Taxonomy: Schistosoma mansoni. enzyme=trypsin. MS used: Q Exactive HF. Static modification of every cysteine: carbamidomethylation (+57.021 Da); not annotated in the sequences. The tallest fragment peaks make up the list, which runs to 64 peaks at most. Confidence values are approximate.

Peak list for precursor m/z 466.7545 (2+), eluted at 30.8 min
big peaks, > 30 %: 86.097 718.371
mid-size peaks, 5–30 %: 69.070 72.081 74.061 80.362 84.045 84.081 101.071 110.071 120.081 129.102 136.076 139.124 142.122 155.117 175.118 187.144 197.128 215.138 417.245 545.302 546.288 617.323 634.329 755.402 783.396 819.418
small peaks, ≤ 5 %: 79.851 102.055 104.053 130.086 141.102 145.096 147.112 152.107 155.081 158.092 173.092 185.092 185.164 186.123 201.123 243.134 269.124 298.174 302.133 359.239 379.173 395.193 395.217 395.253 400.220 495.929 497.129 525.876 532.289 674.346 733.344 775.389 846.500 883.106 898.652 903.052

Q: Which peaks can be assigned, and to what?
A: {"175.118": "y(1)", "417.245": "y(3)", "546.288": "y(4)", "617.323": "y(5)", "718.371": "y(6)", "819.418": "y(7)", "215.138": "b(2)", "158.092": "y(1)-NH3", "400.220": "y(3)-NH3", "197.128": "b(2)-H2O", "298.174": "b(3)-H2O", "187.144": "a(2)", "145.096": "int TA-CO", "155.081": "int TA-H2O", "173.092": "int TA", "243.134": "int EL", "302.133": "int TAE", "74.061": "immonium T", "84.045": "immonium E-H2O", "86.097": "immonium L/I", "102.055": "immonium E"}

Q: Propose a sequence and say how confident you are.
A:
* ITTAELER, probability 99%

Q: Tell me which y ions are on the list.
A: y1, y3, y4, y5, y6 and y7.

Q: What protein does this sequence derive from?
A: Secretory carrier-associated membrane protein (G4VH48), residues 68 to 75.